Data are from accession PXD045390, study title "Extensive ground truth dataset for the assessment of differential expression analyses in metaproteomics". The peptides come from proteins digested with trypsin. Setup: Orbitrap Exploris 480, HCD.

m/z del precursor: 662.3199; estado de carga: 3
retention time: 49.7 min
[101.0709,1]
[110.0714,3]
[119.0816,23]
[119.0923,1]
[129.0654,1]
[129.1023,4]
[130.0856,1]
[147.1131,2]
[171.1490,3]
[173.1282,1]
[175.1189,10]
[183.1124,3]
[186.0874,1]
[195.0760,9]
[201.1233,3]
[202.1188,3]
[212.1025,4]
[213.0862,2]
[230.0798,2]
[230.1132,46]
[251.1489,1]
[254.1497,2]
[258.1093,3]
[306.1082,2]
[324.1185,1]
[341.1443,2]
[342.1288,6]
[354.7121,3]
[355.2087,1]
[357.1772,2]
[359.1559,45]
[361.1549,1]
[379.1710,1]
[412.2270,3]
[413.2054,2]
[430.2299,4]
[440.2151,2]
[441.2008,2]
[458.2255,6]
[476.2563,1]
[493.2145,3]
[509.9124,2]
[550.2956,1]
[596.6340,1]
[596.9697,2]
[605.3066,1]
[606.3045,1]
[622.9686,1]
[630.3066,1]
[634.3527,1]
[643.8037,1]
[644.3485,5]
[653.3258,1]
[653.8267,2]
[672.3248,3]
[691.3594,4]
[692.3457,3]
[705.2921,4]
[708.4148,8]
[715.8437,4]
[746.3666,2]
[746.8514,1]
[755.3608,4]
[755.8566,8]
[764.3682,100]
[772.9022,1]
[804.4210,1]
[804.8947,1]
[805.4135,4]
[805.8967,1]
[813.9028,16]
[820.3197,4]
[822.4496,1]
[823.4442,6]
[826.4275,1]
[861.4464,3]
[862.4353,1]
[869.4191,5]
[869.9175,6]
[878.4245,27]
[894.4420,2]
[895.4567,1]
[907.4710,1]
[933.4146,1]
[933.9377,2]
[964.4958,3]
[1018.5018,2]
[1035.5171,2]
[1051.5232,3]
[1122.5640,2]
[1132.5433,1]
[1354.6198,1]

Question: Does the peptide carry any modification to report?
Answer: Modifications to report: none.

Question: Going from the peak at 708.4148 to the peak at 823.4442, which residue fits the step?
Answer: The peaks are 115.0294 apart, matching aspartate (D) with residue mass 115.0269.

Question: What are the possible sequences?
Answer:
#1 TQEVPSGHNPDDYITRR (firm, 99%)

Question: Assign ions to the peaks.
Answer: 101.0709 [imm Q]; 110.0714 [imm H]; 175.1189 [y1+]; 202.1188 [a2+]; 212.1025 [b2-H2O+]; 213.0862 [b2-NH3+]; 230.1132 [b2+]; 258.1093 [int. QE]; 341.1443 [b3-H2O+]; 342.1288 [b3-NH3+]; 354.7121 [y5++]; 357.1772 [int. QEV]; 359.1559 [b3+]; 379.1710 [int. PSGH]; 412.2270 [y6++]; 413.2054 [int. EVPS]; 430.2299 [a4+]; 440.2151 [b4-H2O+]; 441.2008 [b4-NH3+]; 458.2255 [b4+]; 493.2145 [int. PSGHN]; 672.3248 [y11++]; 708.4148 [y5+]; 715.8437 [y12++]; 755.3608 [y13-H2O++]; 755.8566 [y13-NH3++]; 764.3682 [y13++]; 804.8947 [y14-H2O++]; 813.9028 [y14++]; 823.4442 [y6+]; 869.4191 [y15-H2O++]; 869.9175 [y15-NH3++]; 878.4245 [y15++]; 933.4146 [b9-NH3+]; 933.9377 [y16-NH3++]; 1018.5018 [y8-NH3+]; 1035.5171 [y8+]; 1132.5433 [y9-NH3+]

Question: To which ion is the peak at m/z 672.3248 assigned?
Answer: m/z 672.3248 is identified as y11++, representing the last 11 residues (GHNPDDYITRR), charge 2+.